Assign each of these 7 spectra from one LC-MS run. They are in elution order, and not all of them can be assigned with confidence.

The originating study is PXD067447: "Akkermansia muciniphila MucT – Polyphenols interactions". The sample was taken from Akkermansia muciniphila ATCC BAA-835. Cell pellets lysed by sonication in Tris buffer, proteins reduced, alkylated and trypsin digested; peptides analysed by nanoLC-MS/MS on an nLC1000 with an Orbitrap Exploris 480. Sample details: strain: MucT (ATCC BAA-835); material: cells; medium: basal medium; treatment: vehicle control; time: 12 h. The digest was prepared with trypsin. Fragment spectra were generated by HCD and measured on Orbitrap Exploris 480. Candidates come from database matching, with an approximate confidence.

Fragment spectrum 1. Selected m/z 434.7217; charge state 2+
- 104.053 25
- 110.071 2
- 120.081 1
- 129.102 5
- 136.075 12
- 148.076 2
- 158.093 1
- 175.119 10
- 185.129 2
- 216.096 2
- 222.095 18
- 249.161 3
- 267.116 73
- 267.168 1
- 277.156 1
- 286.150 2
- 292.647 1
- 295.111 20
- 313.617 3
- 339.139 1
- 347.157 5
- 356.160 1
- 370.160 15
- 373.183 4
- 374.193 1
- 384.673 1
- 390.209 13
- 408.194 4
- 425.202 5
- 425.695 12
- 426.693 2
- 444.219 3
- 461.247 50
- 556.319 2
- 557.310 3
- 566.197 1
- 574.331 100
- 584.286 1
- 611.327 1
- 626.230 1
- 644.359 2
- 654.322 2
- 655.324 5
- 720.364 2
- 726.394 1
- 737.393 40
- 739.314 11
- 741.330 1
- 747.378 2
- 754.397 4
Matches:
1) MYLASQR (firm)
Ion assignments:
y5	574.33
a2	267.12
y4	461.25
y6	737.39
immonium M	104.05
b2	295.11
y3	390.21
immonium Y	136.08
y1	175.12
y3-NH3	373.18
b3	408.19
y5-NH3	557.31
YL-CO internal	249.16
y4-NH3	444.22
LA internal	185.13
y6-NH3	720.36
y2-NH3	286.15
y5-H2O	556.32
SQ internal	216.10
y1-NH3	158.09
YL internal	277.16

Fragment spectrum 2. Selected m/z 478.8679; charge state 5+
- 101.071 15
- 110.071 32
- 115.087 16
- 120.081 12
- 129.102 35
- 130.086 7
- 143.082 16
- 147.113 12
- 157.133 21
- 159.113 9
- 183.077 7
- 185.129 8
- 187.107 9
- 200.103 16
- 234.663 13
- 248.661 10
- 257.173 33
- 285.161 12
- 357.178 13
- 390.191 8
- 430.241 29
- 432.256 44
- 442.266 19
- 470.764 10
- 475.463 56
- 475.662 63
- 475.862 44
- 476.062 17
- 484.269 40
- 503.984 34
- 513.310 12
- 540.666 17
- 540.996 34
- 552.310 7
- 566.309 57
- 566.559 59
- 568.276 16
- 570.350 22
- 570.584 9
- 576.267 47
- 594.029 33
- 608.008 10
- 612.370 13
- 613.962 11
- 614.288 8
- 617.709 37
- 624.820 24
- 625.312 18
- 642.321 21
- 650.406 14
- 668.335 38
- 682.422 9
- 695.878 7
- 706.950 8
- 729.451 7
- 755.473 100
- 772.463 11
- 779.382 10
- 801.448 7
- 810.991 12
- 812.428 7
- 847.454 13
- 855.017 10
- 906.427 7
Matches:
1) KGQEIVREPRPVEVFGHGISR (tentative)
Ion assignments:
prec-NH3^5 isotope	475.66
prec-NH3^5	475.46
prec-NH3^5 2nd isotope	475.86
y4	432.26
y13^3	484.27
immonium H	110.07
prec-NH3^5 3rd isotope	476.06
immonium Q	101.07
immonium F	120.08
y5^2	285.16
b16^3	608.01
b8^2	470.76

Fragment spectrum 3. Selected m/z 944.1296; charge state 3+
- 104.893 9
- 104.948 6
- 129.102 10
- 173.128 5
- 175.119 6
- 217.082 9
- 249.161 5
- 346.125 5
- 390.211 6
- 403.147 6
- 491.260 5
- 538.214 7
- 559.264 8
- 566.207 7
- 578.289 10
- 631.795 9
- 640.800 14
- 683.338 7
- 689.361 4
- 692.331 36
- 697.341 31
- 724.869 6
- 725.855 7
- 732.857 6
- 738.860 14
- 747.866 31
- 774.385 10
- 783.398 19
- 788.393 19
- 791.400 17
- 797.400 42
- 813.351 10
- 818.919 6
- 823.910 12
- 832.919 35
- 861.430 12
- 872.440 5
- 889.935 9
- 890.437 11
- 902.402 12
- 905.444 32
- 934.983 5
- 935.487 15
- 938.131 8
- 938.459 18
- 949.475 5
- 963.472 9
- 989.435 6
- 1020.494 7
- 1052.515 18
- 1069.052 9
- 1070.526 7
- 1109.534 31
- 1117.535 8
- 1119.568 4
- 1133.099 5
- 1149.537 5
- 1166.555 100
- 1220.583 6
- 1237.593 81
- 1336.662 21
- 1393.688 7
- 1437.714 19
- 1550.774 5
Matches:
1) TDEGYKHASKYLTVAGGFNVNSTSQR (firm)
Ion assignments:
y11	1166.56
y12	1237.59
b14^2	797.40
y6	692.33
b15^2	832.92
y8	905.44
y10	1109.53
b13^2	747.87
b12^2	697.34
y13	1336.66
b14-H2O^2	788.39
y14	1437.71
y9	1052.52
prec-NH3^3	938.46
y7	791.40
b11^2	640.80
b13-H2O^2	738.86
b8	902.40
b16^2	861.43
b15-H2O^2	823.91
b17^2 isotope	890.44
y5	578.29
b7-H2O	813.35
b18^2	963.47
y20^2	1069.05
b11-H2O^2	631.80
b2	217.08
b17^2	889.94
b10^2	559.26
b10	1117.54
prec-H2O^3	938.13
a5	538.21
b19^2	1020.49
b5	566.21
b12	1393.69
y1	175.12
b9	989.44
b4	403.15
y3	390.21
y11-NH3	1149.54
y21^2	1133.10
b3	346.13
y4	491.26

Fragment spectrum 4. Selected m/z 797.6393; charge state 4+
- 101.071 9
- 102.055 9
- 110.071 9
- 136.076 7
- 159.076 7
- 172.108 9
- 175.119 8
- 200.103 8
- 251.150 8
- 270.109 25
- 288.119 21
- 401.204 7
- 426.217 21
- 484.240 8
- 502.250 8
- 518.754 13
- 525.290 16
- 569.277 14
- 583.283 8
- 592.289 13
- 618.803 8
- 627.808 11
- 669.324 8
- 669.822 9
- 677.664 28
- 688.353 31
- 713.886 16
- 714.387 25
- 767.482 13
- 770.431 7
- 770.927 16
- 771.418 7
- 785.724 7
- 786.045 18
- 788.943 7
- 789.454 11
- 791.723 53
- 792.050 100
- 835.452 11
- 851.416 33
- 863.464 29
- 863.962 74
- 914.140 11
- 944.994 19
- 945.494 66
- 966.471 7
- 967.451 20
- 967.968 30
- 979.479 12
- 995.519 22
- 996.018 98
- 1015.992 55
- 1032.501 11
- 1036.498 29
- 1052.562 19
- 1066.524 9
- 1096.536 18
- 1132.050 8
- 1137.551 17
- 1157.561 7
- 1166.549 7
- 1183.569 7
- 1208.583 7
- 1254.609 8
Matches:
1) HLGKVDTSSMTPPANFHDDYANRPEFLK (good)
Ion assignments:
y17^2	1015.99
y17^3	677.66
y16^2	967.45
y6	789.45
b12^2	627.81
immonium H	110.07
immonium E	102.06
y18^2	1066.52
y12^3	502.25
b12-H2O^2	618.80
b12	1254.61
y19^2	1132.05
b2	251.15
immonium Y	136.08
y20-H2O^2	1166.55
b11	1157.56
Likely also present: QAQEAVREAAEATGQYYVNHR [z=3] - y1 175.12, b2 200.10, y3 426.22, y4 525.29, y5 688.35, y6 851.42, y7 979.48, y8 1036.50, b11 1183.57, y10 1208.58

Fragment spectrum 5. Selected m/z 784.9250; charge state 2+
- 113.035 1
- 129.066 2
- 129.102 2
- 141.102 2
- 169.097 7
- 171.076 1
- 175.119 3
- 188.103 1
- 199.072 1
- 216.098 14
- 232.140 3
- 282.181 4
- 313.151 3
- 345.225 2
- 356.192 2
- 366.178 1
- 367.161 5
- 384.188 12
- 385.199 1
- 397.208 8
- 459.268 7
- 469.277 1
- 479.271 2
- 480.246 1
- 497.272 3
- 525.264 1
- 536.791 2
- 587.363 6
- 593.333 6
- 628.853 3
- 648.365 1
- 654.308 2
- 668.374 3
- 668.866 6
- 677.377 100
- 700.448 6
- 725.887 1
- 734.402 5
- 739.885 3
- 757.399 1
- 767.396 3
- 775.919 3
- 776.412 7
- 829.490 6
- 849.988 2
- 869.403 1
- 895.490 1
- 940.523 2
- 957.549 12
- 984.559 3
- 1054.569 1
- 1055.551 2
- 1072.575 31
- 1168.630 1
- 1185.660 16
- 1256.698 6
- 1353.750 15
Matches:
1) TNPAIDQELKNLGR (firm)
Ion assignments:
y12^2	677.38
y9	1072.58
y10	1185.66
y12	1353.75
b2	216.10
y8	957.55
b4	384.19
PAID internal	397.21
y4	459.27
PA internal	169.10
prec-NH3^2	776.41
y6	700.45
y12-NH3^2	668.87
y7	829.49
y5	587.36
y10^2	593.33
y11	1256.70
y13^2	734.40
b4-NH3	367.16
PAI internal	282.18
y2	232.14
y12-H2O^2	668.37
b5	497.27
b3	313.15
y11^2	628.85
prec-H2O^2	775.92
y1	175.12
y3	345.23
a4	356.19
PA-CO internal	141.10
y9-NH3	1055.55
y8-NH3	940.52
y9^2	536.79
PAIDQE internal	654.31
b2-NH3	199.07
b8	869.40
a2	188.10
b5-NH3	480.25
y13-NH3^2	725.89
y9-H2O	1054.57
b4-H2O	366.18
PAIDQ internal	525.26
y10-NH3	1168.63
a5	469.28

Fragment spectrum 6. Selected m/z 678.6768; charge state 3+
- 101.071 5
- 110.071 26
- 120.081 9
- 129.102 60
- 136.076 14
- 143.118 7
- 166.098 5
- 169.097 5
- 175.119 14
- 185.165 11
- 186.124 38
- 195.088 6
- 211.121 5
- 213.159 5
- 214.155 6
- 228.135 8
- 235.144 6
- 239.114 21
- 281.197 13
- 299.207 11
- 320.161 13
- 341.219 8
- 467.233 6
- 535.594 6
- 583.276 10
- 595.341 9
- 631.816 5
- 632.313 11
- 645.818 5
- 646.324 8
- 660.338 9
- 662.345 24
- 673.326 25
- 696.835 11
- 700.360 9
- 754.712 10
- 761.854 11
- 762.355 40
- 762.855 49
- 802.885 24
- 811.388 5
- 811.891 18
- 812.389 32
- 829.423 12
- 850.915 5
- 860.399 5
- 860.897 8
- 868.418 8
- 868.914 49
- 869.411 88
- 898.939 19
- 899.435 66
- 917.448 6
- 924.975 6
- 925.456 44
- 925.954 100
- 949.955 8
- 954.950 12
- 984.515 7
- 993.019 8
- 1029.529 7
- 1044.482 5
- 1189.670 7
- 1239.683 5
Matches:
1) GKLNVMESLEERMENVR (good)
Ion assignments:
b2	186.12
y1	175.12
b3-H2O	281.20
y12^2	761.85
b3	299.21
y14^2	868.42
y7^2	467.23
y10^2	631.82
y8-H2O	1044.48
b2-NH3	169.10
y13^2	811.39

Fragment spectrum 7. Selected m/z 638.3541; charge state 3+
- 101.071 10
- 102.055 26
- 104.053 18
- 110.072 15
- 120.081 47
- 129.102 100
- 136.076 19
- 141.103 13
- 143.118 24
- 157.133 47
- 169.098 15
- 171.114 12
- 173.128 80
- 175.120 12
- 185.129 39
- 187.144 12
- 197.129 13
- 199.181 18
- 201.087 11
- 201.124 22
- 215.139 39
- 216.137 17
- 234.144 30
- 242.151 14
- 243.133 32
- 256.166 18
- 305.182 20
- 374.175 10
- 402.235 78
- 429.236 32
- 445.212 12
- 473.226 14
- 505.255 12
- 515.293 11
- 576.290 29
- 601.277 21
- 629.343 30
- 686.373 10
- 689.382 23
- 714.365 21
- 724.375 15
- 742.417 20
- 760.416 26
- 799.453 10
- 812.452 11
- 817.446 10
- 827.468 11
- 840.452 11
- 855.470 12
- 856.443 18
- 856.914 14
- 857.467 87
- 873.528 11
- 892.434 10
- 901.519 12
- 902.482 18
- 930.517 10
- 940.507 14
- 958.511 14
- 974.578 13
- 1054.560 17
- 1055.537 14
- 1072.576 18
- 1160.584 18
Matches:
1) ALAIEMLVNTPAIANCIR (firm)
Ion assignments:
y8	857.47
a2	157.13
b2	185.13
y8^2	429.24
b6	629.34
y5	576.29
y7	760.42
immonium E	102.06
y6	689.38
b7	742.42
b3	256.17
y16-NH3^2	856.44
immonium M	104.05
y10-H2O	1054.56
y9-H2O	940.51
y9	958.51
y10-NH3	1055.54
y1	175.12
AIEM internal	445.21
y4	505.26
y8-NH3	840.45
IEM internal	374.18